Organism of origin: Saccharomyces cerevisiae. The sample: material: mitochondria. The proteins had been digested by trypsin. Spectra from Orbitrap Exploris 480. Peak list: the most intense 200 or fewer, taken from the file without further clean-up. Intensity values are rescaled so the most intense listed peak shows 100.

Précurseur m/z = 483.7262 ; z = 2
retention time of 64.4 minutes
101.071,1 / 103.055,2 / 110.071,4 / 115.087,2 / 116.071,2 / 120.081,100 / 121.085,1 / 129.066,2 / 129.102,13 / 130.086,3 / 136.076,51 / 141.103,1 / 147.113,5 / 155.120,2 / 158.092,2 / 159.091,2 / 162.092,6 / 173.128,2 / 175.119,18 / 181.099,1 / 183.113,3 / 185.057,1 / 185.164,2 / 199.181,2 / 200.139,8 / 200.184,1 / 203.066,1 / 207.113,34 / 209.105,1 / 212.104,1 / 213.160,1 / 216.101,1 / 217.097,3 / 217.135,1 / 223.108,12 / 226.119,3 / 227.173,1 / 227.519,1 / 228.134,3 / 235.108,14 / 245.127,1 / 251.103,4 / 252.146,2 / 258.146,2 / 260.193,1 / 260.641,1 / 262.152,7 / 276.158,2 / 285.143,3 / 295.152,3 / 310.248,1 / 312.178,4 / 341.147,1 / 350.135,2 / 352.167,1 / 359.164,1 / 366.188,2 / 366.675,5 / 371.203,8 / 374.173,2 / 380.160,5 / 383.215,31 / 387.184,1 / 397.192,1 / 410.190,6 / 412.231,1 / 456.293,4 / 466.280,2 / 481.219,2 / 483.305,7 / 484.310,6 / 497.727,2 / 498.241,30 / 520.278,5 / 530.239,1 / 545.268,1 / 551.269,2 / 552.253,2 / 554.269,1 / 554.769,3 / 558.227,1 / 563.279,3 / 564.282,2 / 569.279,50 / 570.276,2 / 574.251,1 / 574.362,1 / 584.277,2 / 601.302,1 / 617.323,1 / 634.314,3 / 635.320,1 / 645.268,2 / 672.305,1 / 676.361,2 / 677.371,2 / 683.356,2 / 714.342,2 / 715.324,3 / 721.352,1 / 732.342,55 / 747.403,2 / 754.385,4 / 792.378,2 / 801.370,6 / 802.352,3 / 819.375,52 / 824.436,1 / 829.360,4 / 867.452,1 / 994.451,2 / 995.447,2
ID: FSYADAHR - confident, 99%
Theoretical neutral mass: 965.4355 Da
Matched intensity: 72%
Bond coverage: 7 of 7
Taxon: Saccharomyces cerevisiae
Observed mass: 965.438 Da
Order taken from the database: none
Marked peaks:
110.071: Imm-H
120.081: Imm-F
121.085: Imm-F isotope
136.076: Imm-Y
158.092: y1-17
175.119: y1
207.113: a2
209.105: internal AH
217.097: b2-18
223.108: internal SY-28
235.108: b2
251.103: internal SY
285.143: y5^2
295.152: y2-17
312.178: y2
350.135: internal YAD
366.188: y3-17
366.675: y6^2
380.160: b3-18
383.215: y3
410.190: y7^2
481.219: y4-17
498.241: y4
551.269: y5-18
552.253: y5-17
569.279: y5
732.342: y6
801.370: y7-18
802.352: y7-17
819.375: y7